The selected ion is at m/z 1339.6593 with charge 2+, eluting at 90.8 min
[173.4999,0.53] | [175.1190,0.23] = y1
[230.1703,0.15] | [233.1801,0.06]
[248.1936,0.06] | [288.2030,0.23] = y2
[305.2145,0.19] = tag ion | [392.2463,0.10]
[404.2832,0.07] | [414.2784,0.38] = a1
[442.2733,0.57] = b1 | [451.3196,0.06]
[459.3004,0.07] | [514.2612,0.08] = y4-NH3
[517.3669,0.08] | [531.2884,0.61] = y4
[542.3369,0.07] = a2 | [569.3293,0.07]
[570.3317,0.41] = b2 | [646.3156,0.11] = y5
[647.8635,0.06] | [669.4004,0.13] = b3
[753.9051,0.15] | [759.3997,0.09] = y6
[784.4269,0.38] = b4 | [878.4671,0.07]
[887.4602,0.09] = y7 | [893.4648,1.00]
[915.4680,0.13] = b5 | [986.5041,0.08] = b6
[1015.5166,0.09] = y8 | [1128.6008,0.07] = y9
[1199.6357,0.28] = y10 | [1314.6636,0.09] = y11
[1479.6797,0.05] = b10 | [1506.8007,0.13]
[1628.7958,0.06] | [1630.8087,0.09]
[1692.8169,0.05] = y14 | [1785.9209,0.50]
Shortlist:
  [TMTpro]-HQVDMASYQDAIQQLDNELR: 99%
Mods: a TMTpro tag on the N-terminus
Monoisotopic mass: 2677.3091 Da
Explained intensity: 57%
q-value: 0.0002
From protein: Neurofilament heavy polypeptide (Nefh, P16884)
Protein positions: 349-368
Protein's organism: Rattus norvegicus

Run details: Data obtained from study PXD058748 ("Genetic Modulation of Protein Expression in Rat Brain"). In terms of species, the sample is from Rattus norvegicus. Recorded for this sample: material: whole brain. The peptides come from proteins digested with trypsin. The mass spectrometer used was Orbitrap Fusion, with HCD as the fragmentation method.